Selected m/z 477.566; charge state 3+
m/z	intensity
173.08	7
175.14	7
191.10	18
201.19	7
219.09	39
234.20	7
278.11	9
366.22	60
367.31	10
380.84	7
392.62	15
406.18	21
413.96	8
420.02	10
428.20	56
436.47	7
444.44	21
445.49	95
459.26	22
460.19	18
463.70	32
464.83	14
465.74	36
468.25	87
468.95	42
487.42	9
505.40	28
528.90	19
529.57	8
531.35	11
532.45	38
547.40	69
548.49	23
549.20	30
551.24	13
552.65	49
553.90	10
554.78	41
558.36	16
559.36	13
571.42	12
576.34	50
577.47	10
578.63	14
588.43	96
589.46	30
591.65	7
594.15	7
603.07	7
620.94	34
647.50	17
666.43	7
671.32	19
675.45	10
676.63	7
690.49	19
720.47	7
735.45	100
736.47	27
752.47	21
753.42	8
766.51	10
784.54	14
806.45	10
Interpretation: TASNPAEIAANTDR
Certainty: confident
Modifications: none
Residues the ladder does not order: T1-A2, S3-N4, P5-A6, N11-T12
Fragment assignments:
- 175.14: y1 +R
- 505.40: y4 +NTD
- 576.34: y5 +A
- 647.50: y6 +A
- 380.84: y7^2 +I
- 445.49: y8^2 +E
- 529.57: y10^2 +PA
- 173.08: b2 +TA
- 671.32: b7
- 784.54: b8 +I
- 392.62: b8^2
- 428.20: b9^2 +A
- 463.70: b10^2 +A
- 571.42: b12^2 +NT
- 558.36: y5-H2O
- 577.47: y5+i

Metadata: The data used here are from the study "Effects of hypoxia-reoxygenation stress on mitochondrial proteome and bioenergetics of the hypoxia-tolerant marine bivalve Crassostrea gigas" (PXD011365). Taxon: Magallana gigas. Digestion: trypsin. The data were collected using CID fragmentation. Fragment m/z values are accurate only to about 0.5.